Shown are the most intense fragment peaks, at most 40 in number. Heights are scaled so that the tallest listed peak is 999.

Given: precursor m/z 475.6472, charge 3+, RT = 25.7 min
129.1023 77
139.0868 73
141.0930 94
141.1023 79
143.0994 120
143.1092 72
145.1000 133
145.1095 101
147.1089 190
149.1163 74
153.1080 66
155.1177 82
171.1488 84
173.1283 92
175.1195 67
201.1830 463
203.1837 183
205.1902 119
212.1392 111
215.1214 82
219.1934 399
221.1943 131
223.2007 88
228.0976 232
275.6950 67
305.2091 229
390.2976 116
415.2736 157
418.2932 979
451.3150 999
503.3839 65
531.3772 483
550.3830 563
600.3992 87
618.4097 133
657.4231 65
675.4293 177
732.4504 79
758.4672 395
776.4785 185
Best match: [iTRAQ8plex]-LLSGTVVK[iTRAQ8plex]
Chance of being right: 0.99
Mods: an iTRAQ 8-plex tag on the N-terminus and an iTRAQ 8-plex tag on K8
Chemical formula: C51[13C]14H117N15[15N]2O17
Calculated mass: 1423.9224 Da
Precursor mass error: -1.8 ppm
Intensity explained: 57%
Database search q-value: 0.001
Protein match: Nucleic acid-binding protein (nbp1, B0JPE8)
Residues: 193-200
Observed mass: 1423.920 Da
Stretches of unproven order: none
Peak assignments: 275.6950 -> y2++; 305.2091 -> tag ion; 390.2976 -> a1; 418.2932 -> b1; 451.3150 -> y1; 503.3839 -> a2; 531.3772 -> b2; 550.3830 -> y2; 600.3992 -> b3-H2O; 618.4097 -> b3; 657.4231 -> b4-H2O; 675.4293 -> b4; 758.4672 -> b5-H2O; 776.4785 -> b5

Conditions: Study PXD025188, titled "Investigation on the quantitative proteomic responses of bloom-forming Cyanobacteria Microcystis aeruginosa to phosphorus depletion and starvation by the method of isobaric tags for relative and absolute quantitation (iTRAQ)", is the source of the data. The sample was prepared from Microcystis aeruginosa. Conditions of this sample: strain: FACHB-905; material: cells; medium: BG-11 with varied phosphorus; time: 7 days; mixed conditions: phosphorus 5.4 mg/L (2 replicates), 0.054 mg/L (3 replicates), 0 mg/L (3 replicates); fraction: SCX fraction 6. Proteolysis was carried out with trypsin. MS instrument: Q Exactive HF | fragmentation: HCD.